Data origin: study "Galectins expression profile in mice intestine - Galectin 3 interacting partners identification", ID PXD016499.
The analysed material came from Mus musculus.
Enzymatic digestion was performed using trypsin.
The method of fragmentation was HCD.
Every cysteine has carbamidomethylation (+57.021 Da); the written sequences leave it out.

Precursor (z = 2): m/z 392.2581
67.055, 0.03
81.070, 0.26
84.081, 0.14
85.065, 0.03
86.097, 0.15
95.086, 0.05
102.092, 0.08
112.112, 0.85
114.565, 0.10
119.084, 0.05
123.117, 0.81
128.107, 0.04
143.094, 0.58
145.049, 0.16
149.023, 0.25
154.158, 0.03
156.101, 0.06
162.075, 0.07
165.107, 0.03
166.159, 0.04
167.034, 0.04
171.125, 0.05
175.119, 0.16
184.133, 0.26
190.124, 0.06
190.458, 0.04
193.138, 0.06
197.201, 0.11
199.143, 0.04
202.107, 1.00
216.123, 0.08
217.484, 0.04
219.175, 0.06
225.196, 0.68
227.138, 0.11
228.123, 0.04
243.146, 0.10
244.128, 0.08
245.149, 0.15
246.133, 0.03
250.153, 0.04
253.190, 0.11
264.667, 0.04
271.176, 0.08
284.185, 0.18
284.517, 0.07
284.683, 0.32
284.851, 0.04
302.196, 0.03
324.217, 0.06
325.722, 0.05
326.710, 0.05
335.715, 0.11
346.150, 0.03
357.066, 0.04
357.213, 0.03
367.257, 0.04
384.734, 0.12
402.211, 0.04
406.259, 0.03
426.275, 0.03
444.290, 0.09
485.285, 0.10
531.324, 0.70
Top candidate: unidentified
Observed mass: 782.502 Da